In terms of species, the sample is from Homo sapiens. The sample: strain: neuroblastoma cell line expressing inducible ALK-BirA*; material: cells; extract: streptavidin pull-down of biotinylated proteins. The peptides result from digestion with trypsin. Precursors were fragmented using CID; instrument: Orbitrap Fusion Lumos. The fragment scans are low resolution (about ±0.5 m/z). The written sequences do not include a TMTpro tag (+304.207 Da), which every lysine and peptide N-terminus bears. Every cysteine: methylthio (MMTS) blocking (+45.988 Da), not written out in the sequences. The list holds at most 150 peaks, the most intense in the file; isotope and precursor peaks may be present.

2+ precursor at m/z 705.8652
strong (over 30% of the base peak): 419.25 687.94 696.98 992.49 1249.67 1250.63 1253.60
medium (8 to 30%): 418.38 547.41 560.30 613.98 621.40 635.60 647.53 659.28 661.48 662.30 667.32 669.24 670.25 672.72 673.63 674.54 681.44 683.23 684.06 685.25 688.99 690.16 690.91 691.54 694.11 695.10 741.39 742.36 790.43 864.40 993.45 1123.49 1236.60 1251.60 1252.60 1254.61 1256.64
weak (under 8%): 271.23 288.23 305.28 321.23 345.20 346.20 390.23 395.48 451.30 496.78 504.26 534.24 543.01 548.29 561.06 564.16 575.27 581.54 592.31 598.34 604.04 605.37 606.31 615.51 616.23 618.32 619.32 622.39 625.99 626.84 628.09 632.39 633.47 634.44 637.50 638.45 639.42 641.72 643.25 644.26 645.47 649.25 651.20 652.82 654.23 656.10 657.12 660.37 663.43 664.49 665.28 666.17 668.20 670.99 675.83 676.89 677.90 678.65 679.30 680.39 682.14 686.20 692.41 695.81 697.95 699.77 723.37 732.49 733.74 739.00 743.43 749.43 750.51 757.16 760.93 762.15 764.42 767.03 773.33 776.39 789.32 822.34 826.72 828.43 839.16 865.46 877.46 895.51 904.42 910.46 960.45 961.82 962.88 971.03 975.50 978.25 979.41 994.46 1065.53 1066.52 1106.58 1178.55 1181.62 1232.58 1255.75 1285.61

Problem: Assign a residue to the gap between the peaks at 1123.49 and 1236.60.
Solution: For a gap of 113.11, the match is leucine or isoleucine (L/I), with residue mass 113.08.

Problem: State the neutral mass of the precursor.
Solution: 1409.716 Da; that is (m/z − 1.00728) times 2.

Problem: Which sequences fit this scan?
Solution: IENESDMIR
How sure: 0.99

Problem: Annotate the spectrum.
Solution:
696.98 p-H2O++
992.49 b6+
419.25 y3+
790.43 b4+
1123.49 b7+
621.40 y5+
993.45 y8+
864.40 y7+
1236.60 b8+
418.38 b1+
547.41 b2+
661.48 b3+
288.23 y2+
548.29 b2+ M+1
622.39 y5+ M+1
534.24 y4+
877.46 b5+
994.46 y8+ M+1
271.23 y2-NH3+
865.46 y7+ M+1

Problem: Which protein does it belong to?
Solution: Syntaxin-binding protein 3 (STXBP3, O00186), residues 432 to 440.

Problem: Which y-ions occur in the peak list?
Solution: y2, y3, y4, y5, y7 and y8.

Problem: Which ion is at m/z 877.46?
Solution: The annotation at m/z 877.46 is b5+, which stands for the first 5 residues (IENES), charge 1+.

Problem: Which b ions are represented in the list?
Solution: b1, b2, b3, b4, b5, b6, b7 and b8.